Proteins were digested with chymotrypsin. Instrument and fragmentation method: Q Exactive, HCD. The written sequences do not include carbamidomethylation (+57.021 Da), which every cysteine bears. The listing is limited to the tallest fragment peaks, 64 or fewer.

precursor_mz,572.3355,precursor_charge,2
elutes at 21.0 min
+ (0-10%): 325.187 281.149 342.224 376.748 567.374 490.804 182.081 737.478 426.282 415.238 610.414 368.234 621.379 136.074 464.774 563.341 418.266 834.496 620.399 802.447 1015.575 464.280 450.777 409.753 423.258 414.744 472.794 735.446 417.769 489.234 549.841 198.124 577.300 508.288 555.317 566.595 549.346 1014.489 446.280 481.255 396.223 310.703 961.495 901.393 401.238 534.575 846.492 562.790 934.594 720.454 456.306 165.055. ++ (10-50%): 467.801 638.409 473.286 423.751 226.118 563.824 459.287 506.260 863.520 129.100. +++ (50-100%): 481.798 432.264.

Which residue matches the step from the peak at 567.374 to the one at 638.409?
The distance between the peaks is 71.035, which fits the residue mass of alanine (A), 71.037.

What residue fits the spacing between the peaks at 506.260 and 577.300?
Spacing 71.040 -> alanine (A), residue mass 71.037.

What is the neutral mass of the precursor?
1142.656 Da, the result of (m/z minus 1.00728) times 2.

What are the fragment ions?
182.081 -> y1 +Y, 281.149 -> y2 +V, 506.260 -> y4 +PQ, 577.300 -> y5 +A, 802.447 -> y7 +PK, 1015.575 -> y9 +GR, 508.288 -> y9++, 342.224 -> b3 +KGR, 567.374 -> b5 +PK, 638.409 -> b6 +A, 368.234 -> b7++ +P, 863.520 -> b8 +Q, 432.264 -> b8++, 481.798 -> b9++ +V, 489.234 -> y4-NH3, 620.399 -> b6-H2O, 621.379 -> b6-NH3, 310.703 -> b6-H2O++, 846.492 -> b8-NH3, 423.258 -> b8-H2O++, 423.751 -> b8-NH3++, 472.794 -> b9-H2O++, 473.286 -> b9-NH3++, 610.414 -> a6, 563.824 -> parent-NH3++, 198.124 -> int. PQ-CO, 226.118 -> int. PQ, 325.187 -> int. PQV, 396.223 -> int. APQV, 136.074 -> imm(Y)

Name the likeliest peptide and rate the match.
KGRPKAPQVY (prob. 0.99)

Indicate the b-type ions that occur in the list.
b3, b5, b6, b7, b8 and b9.

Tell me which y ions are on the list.
y1, y2, y4, y5, y7 and y9.

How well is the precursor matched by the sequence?
+0.4 ppm, based on a calculated m/z of 572.3353.